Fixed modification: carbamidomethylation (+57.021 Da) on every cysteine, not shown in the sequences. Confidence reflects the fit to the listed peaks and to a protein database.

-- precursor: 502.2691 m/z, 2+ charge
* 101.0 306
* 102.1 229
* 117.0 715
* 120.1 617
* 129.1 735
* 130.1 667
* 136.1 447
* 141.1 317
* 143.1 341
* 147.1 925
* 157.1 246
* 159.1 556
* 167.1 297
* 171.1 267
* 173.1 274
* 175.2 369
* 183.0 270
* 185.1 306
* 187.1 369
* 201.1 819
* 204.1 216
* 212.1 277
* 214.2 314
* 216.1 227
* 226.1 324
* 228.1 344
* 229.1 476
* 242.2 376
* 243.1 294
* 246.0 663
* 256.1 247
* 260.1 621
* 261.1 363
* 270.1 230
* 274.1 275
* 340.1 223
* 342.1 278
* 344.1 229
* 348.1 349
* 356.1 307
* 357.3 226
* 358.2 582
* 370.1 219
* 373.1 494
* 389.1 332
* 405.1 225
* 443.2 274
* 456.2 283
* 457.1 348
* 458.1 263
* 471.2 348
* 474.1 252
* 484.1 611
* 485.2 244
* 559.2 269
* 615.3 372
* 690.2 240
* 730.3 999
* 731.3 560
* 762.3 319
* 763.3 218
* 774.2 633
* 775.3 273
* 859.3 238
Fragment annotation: y1 +K at 147.1; y2 +I at 260.1; y3 +L at 373.1; y5 +IE at 615.3; y6 +N[Deamidated] at 730.3; y7 +E at 859.3; b3 +SGE at 274.1; b4 +N[Deamidated] at 389.1; b3-18 at 256.1; a2 at 117.0; a3 at 246.0; a5 at 474.1; y6 iso1 at 731.3
Shortlist:
1. SGEN[Deamidated]IELIK: 99%
Matched intensity: 27% | Backbone bonds with an ion: 6 of 8

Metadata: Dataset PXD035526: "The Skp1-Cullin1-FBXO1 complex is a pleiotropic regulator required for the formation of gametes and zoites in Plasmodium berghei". The sample was prepared from Plasmodium berghei anka. Formaldehyde-fixed parasites lysed in RIPA, anti-HA magnetic bead immunoprecipitation, on-bead urea reduction/alkylation and trypsin digestion, C18 desalting; nanoLC-ESI-MS/MS DDA on Q Exactive Plus or Orbitrap Fusion Lumos, 90 min C18 gradient. Conditions of this sample: strain: ANKA; extract: anti-HA co-immunoprecipitation. Expect fragment mass errors of up to 0.5 m/z.